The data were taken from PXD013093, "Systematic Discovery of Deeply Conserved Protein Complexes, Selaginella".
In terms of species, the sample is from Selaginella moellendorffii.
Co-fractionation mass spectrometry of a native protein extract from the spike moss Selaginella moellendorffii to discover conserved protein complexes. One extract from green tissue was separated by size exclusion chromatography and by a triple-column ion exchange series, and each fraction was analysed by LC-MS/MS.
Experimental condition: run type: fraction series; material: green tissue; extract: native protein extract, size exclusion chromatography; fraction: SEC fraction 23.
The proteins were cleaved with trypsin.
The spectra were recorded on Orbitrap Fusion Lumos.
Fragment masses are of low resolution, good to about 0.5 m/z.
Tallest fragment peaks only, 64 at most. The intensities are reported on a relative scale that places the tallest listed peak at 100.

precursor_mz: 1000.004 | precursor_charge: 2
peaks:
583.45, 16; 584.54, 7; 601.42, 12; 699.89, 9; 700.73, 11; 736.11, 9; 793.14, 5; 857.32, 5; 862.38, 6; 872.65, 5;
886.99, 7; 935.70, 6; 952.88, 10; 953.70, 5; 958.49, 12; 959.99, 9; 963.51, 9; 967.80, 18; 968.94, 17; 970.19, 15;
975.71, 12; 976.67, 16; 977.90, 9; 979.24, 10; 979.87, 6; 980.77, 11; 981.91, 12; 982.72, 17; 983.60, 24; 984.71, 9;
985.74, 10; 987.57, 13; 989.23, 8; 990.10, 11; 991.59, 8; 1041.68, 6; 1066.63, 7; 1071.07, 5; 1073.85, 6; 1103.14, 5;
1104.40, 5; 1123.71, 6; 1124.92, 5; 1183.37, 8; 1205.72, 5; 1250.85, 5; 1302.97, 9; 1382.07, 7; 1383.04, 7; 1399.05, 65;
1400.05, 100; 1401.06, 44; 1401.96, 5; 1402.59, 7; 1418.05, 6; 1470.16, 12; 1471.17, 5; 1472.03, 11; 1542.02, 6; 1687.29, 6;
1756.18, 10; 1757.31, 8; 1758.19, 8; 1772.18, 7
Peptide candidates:
  VETEAAPTQNTQLSDVAPK	0.90
Mods: none
Chemical formula: C84H139N23O33
Intensity explained: 20%
Backbone bonds with an ion: 4 of 18
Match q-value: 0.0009
Precursor neutral mass: 1997.993 Da
Residues whose order the peaks leave open: V1-A5, P7-N10, T11-A17, P18-K19
Peak assignments:
583.45: b6-H2O+
584.54: b6-H2O+ isotope
601.42: b6+
1041.68: b10+
1382.07: y13-NH3+
1383.04: y13-NH3+ isotope
1399.05: y13+
1470.16: y14+
1756.18: b17+
1757.31: b17+ isotope